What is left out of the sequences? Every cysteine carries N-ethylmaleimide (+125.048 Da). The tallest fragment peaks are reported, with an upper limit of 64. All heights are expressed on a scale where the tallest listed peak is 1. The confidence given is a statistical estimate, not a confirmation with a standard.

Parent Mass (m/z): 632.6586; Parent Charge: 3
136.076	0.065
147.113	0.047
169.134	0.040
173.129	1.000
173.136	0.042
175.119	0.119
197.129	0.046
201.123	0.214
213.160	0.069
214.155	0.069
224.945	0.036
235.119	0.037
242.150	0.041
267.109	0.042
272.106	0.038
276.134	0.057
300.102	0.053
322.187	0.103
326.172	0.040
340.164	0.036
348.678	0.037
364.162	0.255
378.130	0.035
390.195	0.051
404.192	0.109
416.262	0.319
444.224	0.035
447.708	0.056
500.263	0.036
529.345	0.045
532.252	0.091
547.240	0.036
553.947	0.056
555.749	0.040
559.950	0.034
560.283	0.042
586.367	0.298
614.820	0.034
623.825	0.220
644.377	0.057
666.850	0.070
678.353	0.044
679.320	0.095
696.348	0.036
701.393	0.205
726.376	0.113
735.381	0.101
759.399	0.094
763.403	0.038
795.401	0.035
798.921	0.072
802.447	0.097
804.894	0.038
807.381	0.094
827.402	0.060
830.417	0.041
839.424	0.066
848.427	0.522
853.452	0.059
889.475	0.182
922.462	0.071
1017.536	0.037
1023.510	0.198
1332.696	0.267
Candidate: SLPEHPAFQSTDGIGALR, probability 99%
Elemental formula: C83H130N24O27
Calculated monoisotopic mass: 1894.9537 Da
Error: +0.1 ppm
Cleavages seen: 12 of 17
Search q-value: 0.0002
Taxon: Drosophila melanogaster
Observed mass: 1894.954 Da
Fragment ions:
* 173.13 = a2
* 175.12 = y1
* 201.12 = b2
* 235.12 = int(HP)
* 242.15 = int(IGA)
* 267.11 = int(EH)
* 276.13 = int(FQ)
* 364.16 = int(PEH)
* 416.26 = y4
* 444.22 = int(PAFQ)
* 500.26 = y10-H2O++
* 529.35 = y5
* 532.25 = int(PEHPA)
* 586.37 = y6
* 666.85 = y13++
* 679.32 = int(PEHPAF)
* 701.39 = y7
* 726.38 = y14-H2O++
* 735.38 = y14++
* 802.45 = y8
* 804.89 = b16++
* 839.42 = y16-H2O++
* 848.43 = y16++
* 889.48 = y9
* 1017.54 = y10
* 1332.70 = y13

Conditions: Sample source (organism): Drosophila melanogaster. Conditions of this sample: strain: S2R+; material: cells; genotype: control knockdown (lacZ dsRNA). The proteins were cleaved with trypsin. For these measurements the instrument was Q Exactive Plus and fragmentation was done by HCD.